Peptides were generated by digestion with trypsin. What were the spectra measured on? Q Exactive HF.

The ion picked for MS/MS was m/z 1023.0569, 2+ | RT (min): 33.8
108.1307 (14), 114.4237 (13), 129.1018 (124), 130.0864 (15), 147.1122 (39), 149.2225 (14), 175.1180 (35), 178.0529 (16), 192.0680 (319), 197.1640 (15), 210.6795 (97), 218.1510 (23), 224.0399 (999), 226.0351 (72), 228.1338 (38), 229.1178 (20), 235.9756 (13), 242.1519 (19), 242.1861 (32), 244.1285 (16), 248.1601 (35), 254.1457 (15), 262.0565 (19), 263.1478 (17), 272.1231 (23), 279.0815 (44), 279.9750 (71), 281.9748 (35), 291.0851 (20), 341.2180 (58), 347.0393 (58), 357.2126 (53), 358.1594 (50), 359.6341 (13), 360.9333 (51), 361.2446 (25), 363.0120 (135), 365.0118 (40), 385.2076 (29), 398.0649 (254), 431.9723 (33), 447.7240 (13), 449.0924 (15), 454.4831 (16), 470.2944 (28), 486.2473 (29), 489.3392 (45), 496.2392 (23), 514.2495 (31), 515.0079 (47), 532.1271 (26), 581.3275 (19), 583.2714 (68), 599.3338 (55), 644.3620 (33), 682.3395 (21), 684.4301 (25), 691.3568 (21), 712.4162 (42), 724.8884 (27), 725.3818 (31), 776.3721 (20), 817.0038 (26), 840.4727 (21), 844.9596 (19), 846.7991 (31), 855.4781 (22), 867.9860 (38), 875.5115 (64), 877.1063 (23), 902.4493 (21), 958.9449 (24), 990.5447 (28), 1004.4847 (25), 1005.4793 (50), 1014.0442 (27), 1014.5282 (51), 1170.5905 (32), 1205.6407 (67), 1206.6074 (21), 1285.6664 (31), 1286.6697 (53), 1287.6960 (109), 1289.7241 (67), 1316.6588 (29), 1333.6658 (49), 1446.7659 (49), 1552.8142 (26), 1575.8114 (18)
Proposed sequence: LKDLEIQSQDGTLDKLTK (0.99)
Modified residues: none; Molecular formula: C88H153N23O32; Monoisotopic mass: 2044.1052 Da; Error: -2.9 ppm; Cleavages seen: 12 of 17; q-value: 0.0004
Explained peaks: y1-H2O+ at 129.1018, y1-NH3+ at 130.0864, y1+ at 147.1122, b2+ at 242.1861, y2+ at 248.1601, b3+ at 357.2126, y3+ at 361.2446, b4+ at 470.2944, y4+ at 489.3392, b5-H2O+ at 581.3275, b5+ at 599.3338, a6+ at 684.4301, b6+ at 712.4162, b7+ at 840.4727, y15++ at 844.9596, y8+ at 875.5115, y9+ at 990.5447, precursor-H2O++ at 1014.0442, precursor-NH3++ at 1014.5282, b10+ at 1170.5905, y11+ at 1205.6407, y12-NH3+ at 1316.6588, y13+ at 1446.7659, y14+ at 1575.8114